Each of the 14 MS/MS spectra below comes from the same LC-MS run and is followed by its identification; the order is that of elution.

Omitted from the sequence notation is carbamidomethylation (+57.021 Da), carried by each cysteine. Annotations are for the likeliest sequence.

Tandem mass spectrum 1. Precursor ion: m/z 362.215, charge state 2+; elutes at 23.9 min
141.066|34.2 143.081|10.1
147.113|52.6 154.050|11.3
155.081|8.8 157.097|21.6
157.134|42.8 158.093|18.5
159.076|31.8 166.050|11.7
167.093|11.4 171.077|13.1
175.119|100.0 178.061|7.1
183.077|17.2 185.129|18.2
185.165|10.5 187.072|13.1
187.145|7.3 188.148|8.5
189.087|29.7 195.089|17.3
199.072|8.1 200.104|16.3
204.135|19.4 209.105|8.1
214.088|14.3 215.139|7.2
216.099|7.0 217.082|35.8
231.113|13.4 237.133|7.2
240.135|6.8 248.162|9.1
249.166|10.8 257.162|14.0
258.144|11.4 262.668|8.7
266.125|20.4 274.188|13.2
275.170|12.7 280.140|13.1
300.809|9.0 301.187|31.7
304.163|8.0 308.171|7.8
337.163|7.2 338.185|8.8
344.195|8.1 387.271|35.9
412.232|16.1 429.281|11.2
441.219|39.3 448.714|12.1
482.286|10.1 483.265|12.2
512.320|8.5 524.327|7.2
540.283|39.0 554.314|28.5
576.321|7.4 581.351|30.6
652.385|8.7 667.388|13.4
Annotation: y1 +R at 175.119; y2 +V at 274.188; y3 +L at 387.271; y4 +H at 524.327; y4++ at 262.668; y5 +G at 581.351; y6 +A at 652.385; b2 +AA at 143.081; b3 +G at 200.104; b4 +H at 337.163; y1-NH3 at 158.093; y2-NH3 at 257.162; internal-AGH at 266.125; internal-GHL at 308.171
Best match: AAGHLVR
Probability: 90%

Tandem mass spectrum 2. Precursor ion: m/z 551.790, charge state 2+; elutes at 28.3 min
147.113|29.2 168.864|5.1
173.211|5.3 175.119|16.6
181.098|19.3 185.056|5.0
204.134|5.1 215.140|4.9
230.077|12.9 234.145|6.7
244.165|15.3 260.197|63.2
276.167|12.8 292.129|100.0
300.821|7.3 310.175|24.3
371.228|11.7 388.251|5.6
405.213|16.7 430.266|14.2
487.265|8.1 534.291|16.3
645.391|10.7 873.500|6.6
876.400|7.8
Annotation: y1 +K at 147.113; y2 +S at 234.145; y4 +PV at 430.266; y6 +SK at 645.391; y8 +DL at 873.500; b2 +ND at 230.077; y7-NH3++ at 371.228
Best match: NDDLSKPVSK
Probability: 99%

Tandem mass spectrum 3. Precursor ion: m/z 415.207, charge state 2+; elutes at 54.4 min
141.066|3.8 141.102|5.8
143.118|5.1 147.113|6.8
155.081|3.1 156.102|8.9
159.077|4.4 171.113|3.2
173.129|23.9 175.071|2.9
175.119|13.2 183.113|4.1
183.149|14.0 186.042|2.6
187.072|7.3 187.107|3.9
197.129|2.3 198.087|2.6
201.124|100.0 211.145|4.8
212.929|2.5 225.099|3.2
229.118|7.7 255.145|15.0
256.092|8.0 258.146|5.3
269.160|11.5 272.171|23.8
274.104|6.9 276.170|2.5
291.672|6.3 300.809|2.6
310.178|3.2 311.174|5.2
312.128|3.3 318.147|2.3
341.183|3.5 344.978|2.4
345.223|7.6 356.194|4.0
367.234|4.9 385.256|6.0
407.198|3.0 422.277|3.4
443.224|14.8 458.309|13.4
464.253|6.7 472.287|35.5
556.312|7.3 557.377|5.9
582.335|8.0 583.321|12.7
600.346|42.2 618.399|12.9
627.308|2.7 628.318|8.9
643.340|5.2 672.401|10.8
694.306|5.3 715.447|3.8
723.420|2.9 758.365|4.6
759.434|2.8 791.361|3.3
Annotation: y2 +HL at 269.160; y3 +S at 356.194; y4 +S at 443.224; y5 +L at 556.312; y6 +S at 643.340; y7 +D at 758.365; b2 +AD at 187.072; b3 +S at 274.104; b3-H2O at 256.092; a2 at 159.077
Best match: ADSLSSHL
Probability: 90%

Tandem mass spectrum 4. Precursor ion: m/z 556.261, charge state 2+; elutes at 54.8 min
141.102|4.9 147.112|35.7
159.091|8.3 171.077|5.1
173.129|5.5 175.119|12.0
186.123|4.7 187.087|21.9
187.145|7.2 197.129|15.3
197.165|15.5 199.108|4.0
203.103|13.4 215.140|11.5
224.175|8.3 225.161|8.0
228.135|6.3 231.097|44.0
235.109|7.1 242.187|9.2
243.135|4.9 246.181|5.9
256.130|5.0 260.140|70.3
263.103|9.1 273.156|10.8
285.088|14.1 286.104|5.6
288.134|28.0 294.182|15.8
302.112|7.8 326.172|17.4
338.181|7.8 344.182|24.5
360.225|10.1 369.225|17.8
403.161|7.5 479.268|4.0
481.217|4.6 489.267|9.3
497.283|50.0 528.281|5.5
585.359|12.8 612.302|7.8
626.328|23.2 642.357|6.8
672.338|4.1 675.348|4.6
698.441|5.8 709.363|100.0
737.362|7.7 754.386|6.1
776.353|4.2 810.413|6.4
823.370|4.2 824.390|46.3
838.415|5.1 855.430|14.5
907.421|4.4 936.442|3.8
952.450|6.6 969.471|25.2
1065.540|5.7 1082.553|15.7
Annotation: y1 +R at 175.119; y3 +PP at 369.225; y4 +Q at 497.283; y6 +PD at 709.363; y7 +D at 824.390; b2 +TW at 288.134; b3 +D at 403.161; a2 at 260.140; imm W at 159.091
Best match: TWDPDQPPR
Probability: 99%

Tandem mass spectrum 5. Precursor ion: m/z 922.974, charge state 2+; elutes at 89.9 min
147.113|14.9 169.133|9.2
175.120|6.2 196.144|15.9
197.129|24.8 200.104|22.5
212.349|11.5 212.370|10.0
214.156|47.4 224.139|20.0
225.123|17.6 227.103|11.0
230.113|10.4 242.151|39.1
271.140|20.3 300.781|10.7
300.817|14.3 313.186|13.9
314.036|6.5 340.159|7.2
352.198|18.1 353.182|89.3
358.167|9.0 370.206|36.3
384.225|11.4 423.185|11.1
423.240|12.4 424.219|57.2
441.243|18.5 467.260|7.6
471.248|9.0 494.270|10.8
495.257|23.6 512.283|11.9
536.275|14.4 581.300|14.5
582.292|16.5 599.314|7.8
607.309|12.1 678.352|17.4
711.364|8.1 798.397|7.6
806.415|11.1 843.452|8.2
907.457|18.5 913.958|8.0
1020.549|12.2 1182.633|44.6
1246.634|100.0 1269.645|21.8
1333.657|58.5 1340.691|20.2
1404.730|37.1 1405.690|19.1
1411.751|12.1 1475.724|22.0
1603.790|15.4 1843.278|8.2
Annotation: y1 +K at 147.113; y3 +M[Oxidation]E at 423.185; y4 +L at 536.275; y5 +A at 607.309; y6 +A at 678.352; y7 +Q at 806.415; y8 +T at 907.457; y9 +L at 1020.549; y11 +PE at 1246.634; y12 +S at 1333.657; y13 +A at 1404.730; y14 +A at 1475.724; y15 +Q at 1603.790; b2 +QL at 242.151; b3 +Q at 370.206; b4 +A at 441.243; b5 +A at 512.283; b6 +S at 599.314; y8-CH4SO at 843.452; y11-CH4SO at 1182.633; b2-H2O at 224.139; b2-NH3 at 225.123; b3-H2O at 352.198; b3-NH3 at 353.182; b4-H2O at 423.240; b4-NH3 at 424.219; b5-H2O at 494.270; b5-NH3 at 495.257; b6-H2O at 581.300; b6-NH3 at 582.292; a2 at 214.156; prec-H2O++ at 913.958; internal-QA at 200.104; internal-PE at 227.103; internal-TQ at 230.113; internal-QAA at 271.140; internal-LQA at 313.186; internal-LQAA at 384.225
Best match: QLQAASPELTQAALM[Oxidation]EK
Probability: 99%

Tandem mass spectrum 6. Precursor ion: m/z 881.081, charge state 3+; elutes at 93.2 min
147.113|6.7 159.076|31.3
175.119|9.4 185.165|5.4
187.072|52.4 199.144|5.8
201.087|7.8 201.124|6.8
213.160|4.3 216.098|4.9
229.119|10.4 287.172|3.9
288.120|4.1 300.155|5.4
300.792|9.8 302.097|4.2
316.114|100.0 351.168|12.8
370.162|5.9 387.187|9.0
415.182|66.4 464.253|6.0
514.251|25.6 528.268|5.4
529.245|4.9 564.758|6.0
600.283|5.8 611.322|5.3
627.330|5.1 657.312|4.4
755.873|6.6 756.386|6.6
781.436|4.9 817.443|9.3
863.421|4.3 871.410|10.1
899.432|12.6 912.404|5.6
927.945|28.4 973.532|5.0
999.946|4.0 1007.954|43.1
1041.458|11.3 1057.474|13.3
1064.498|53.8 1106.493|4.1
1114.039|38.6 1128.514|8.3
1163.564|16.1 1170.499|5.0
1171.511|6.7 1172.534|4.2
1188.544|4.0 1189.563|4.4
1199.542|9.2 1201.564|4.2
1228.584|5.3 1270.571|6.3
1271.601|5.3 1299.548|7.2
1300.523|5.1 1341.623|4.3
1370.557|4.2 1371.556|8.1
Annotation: y1 +R at 175.119; y13++ at 755.873; y16++ +GTE at 899.432; y17++ +G at 927.945; y18++ +C at 1007.954; y19++ +L at 1064.498; y20++ +V at 1114.039; y21++ +V at 1163.564; b2 +DA at 187.072; b3 +E at 316.114; b4 +V at 415.182; b5 +V at 514.251; b6 +L at 627.330; y8-NH3 at 973.532; a2 at 159.076; a3 at 288.120; a4 at 387.187; internal-VL-CO at 185.165; internal-VV at 199.144; internal-AE at 201.087; internal-EV-CO at 201.124; internal-VL at 213.160; internal-SQ at 216.098; internal-EV at 229.119; internal-AEV at 300.155
Best match: DAEVVLCGGTESMSQSPYSVRNVR
Probability: 90%

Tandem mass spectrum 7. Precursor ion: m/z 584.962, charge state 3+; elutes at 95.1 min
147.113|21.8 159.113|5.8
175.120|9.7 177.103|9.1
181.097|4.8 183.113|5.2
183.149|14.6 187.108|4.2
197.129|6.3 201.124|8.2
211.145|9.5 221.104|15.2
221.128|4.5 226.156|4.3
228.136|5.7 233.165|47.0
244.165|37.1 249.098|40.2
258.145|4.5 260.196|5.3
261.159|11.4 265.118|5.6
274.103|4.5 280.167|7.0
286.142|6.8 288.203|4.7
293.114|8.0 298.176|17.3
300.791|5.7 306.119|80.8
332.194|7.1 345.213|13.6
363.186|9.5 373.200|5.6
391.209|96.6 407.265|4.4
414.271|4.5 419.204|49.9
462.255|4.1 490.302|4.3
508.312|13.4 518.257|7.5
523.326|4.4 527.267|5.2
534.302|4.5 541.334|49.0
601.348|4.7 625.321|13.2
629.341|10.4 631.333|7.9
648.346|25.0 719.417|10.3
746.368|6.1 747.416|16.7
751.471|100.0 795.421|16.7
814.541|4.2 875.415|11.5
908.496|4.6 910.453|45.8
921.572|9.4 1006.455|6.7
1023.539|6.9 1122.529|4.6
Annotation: y1 +K at 147.113; y3 +GQ at 332.194; y5 +GE at 518.257; y6 +L at 631.333; y7 +D at 746.368; y8 +E at 875.415; y9 +M at 1006.455; b4 at 534.302; b5 +N at 648.346; b6 +V at 747.416; b9 +MED at 1122.529; y2-NH3 at 258.145; a6 at 719.417
Best match: RYTLNVMEDLGEGQK
Probability: 90%

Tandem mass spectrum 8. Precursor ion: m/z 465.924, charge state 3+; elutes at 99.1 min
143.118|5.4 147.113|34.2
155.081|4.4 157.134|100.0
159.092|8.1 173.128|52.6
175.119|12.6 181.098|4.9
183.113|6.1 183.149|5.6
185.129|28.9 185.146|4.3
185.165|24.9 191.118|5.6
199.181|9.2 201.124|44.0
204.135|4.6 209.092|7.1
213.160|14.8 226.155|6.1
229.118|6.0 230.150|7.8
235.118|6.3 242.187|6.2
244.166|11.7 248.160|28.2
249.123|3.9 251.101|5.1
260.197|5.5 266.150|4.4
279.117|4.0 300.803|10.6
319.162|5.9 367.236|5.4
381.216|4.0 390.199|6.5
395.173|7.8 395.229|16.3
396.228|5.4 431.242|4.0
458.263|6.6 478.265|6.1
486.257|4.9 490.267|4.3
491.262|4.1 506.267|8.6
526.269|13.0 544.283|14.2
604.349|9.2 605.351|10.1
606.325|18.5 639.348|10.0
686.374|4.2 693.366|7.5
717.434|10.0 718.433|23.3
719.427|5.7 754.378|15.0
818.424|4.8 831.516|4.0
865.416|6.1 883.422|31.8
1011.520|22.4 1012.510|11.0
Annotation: y1 +K at 147.113; y2 +T at 248.160; y3 +F at 395.229; y4 +M at 526.269; y5 +L at 639.348; y6 +D at 754.378; y7 +E at 883.422; y8 +K at 1011.520; y8++ at 506.267; y10++ +SL at 606.325; b2 +AL at 185.129; y2-H2O at 230.150; y7-H2O at 865.416; b4-H2O at 367.236; a2 at 157.134; a3 at 244.166; internal-LS-CO at 173.128; internal-LS-H2O at 183.113; internal-LS at 201.124; internal-DL at 229.118; internal-LK at 242.187; internal-FT at 249.123; internal-MF at 279.117; internal-SLKE at 458.263; internal-LKED at 486.257
Best match: ALSLKEDLMFTK
Probability: 99%

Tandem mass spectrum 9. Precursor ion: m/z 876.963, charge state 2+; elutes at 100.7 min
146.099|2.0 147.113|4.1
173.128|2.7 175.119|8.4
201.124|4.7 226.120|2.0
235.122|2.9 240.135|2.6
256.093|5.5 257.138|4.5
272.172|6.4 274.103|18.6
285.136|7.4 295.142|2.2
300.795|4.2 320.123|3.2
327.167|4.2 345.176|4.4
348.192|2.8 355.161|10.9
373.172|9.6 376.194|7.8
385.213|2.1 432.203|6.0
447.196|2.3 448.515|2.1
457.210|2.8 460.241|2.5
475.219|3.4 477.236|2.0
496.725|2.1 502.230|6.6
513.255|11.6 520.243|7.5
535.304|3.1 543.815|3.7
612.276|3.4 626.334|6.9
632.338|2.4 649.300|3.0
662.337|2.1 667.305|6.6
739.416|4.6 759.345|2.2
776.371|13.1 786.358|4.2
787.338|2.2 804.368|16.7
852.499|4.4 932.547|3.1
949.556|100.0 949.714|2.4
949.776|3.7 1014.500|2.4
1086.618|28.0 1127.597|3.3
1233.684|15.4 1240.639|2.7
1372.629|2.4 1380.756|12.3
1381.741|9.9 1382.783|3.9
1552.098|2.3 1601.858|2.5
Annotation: y1 +R at 175.119; y4 +GSG at 376.194; y5 +H at 513.255; y6 +I at 626.334; y7 +L at 739.416; y8 +L at 852.499; y9 +P at 949.556; y10 +H at 1086.618; y10++ at 543.815; y11 +F at 1233.684; y12 +F at 1380.756; b3 +GDT at 274.103; b4 +V at 373.172; b5 +F at 520.243; b6 +F at 667.305; b7 +H at 804.368; b9 +PL at 1014.500; b10 +L at 1127.597; y9-NH3 at 932.547; y10-NH3++ at 535.304; b3-H2O at 256.093; b4-H2O at 355.161; b5-H2O at 502.230; b6-H2O at 649.300; b7-H2O at 786.358; a4 at 345.176; a7 at 776.371; internal-TV-CO at 173.128; internal-TV at 201.124; internal-FH-CO at 257.138; internal-FH at 285.136; internal-FF at 295.142; internal-TVF at 348.192; internal-FFH at 432.203
Best match: GDTVFFHPLLIHGSGR
Probability: 99%

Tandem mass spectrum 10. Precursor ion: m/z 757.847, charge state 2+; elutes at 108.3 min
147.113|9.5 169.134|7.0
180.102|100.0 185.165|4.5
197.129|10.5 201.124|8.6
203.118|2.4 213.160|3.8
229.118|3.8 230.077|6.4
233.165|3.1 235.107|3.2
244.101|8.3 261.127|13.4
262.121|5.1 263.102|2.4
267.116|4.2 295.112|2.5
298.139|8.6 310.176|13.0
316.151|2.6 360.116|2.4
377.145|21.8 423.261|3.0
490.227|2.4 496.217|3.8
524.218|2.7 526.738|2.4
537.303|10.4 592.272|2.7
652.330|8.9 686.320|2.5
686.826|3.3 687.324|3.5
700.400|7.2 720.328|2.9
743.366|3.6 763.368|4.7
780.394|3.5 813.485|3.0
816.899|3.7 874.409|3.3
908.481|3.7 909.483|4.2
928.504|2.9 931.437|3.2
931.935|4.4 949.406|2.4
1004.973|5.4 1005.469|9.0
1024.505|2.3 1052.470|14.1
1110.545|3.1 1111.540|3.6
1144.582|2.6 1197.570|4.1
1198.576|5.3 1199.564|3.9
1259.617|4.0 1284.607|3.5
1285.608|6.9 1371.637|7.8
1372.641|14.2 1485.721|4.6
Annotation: y1 +K at 147.113; y5 at 592.272; y9 at 1052.470; y9++ at 526.738; b2 +DL at 229.118; b3 +S at 316.151; b3-H2O at 298.139; a2 at 201.124
Best match: DLSFPYEAVEGCK
Probability: 90%

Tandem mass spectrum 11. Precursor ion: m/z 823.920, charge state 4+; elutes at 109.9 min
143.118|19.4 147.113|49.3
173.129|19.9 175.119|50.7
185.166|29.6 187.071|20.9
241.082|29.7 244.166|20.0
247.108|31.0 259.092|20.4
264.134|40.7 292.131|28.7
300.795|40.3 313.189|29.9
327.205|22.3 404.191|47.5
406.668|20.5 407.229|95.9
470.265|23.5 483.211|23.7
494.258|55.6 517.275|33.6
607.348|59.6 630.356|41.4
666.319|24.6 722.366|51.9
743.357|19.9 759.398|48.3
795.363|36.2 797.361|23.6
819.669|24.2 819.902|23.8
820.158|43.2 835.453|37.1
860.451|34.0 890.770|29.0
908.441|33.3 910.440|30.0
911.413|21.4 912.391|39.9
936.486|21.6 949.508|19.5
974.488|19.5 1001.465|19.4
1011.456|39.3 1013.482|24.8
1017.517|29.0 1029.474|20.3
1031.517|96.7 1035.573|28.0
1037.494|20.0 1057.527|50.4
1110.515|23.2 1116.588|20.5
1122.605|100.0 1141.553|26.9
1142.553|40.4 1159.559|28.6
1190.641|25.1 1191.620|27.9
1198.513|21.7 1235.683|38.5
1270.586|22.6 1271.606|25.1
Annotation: y1 +K at 147.113; y3 +PY at 407.229; y4 +S at 494.258; y5 +I at 607.348; y6 +D at 722.366; y7 +I at 835.453; y9 +SL at 1035.573; y10 +S at 1122.605; y11 +L at 1235.683; b2 +QY at 292.131; b18++ at 1029.474; b7-H2O++ at 406.668; b8-H2O at 911.413; b8-NH3 at 912.391; b9-NH3 at 1011.456; b10-NH3 at 1110.515; a2 at 264.134; prec-NH3++++ at 819.669
Best match: QYTGHQDVVVLDHAYHGHLSSLIDISPYK
Probability: 90%
Another precursor seems to contribute: IAQLEEELEEEQGNTELINDR (3+), giving y1 at 175.119; b3 at 313.189; y3 at 404.191; y4 at 517.275; y5 at 630.356; y6 at 759.398; y7 at 860.451; y8 at 974.488; y9 at 1031.517

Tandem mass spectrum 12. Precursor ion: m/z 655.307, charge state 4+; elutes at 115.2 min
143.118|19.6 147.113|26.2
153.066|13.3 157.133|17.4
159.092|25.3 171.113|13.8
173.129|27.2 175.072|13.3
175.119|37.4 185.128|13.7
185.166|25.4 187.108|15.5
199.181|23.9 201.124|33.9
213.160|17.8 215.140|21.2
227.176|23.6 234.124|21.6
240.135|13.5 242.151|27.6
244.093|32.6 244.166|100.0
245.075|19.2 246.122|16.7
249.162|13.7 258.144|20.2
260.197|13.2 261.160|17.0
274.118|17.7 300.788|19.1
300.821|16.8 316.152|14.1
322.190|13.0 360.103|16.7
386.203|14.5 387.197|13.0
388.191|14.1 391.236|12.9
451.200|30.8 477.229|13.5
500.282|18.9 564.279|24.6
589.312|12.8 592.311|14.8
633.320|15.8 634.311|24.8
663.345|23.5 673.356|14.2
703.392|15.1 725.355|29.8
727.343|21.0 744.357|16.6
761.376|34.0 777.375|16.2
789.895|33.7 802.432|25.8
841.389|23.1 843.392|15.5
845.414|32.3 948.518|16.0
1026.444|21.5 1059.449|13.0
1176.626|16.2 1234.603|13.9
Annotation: y1 +R at 175.119; y3 +EM[Oxidation] at 451.200; y4 +I at 564.279; y5 +Y at 727.343; y6 +N at 841.389; b6 at 744.357; b11++ at 634.311; y2-NH3++ at 153.066; y3-CH4SO at 387.197; y4-CH4SO at 500.282; y5-CH4SO at 663.345; b13-H2O++ at 725.355
Best match: FRIPDDHAISDLSM[Oxidation]YNYIEM[Oxidation]R
Probability: 90%
Another precursor seems to contribute: SGLQSWEDIDKLNSFPK (3+), giving y1 at 147.113; y2 at 244.166; b3 at 258.144; b4 at 386.203; y3 at 391.236; y5 at 592.311; y8 at 948.518; y10 at 1176.626

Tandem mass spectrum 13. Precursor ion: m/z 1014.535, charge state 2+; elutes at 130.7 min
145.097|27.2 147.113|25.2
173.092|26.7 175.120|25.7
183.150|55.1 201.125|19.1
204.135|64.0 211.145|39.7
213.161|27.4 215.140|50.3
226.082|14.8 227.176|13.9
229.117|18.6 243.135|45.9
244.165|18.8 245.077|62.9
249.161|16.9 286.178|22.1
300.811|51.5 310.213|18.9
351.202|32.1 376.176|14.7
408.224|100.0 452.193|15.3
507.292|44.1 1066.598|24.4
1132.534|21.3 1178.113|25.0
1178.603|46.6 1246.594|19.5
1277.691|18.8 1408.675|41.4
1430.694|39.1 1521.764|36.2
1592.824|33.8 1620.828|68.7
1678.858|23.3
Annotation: y1 +K at 147.113; y2 +G at 204.135; y3 +F at 351.202; y4 +G at 408.224; y5 +V at 507.292; b9 at 1132.534; b11 +LY at 1408.675; b12 +L at 1521.764; b13 +V at 1620.828
Best match: DRTFQLQENLYLVGFGK
Probability: 90%

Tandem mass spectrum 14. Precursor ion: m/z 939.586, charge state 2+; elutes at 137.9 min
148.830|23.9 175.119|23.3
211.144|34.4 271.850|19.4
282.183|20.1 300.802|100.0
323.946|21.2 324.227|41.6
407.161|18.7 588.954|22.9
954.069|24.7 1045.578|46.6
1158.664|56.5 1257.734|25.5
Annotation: y1 +R at 175.119; y9 at 1045.578; y10 +L at 1158.664; y11 +V at 1257.734; b3 +LAP at 282.183; internal-PLL at 324.227
Best match: LAPLLLVLAQLINMSLR
Probability: 90%

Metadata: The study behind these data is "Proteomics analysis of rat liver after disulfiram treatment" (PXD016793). Organism: Rattus norvegicus. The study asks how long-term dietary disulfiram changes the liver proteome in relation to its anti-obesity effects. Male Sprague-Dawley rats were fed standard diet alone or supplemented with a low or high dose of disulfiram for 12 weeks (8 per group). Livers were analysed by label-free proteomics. Sample conditions: strain: Sprague-Dawley; material: liver; treatment: none (standard diet alone); dose: 0 mg/kg body weight; medium: standard diet; time: 12 weeks. Protein cleavage by trypsin. Tandem mass spectra were obtained on Q Exactive by means of HCD fragmentation.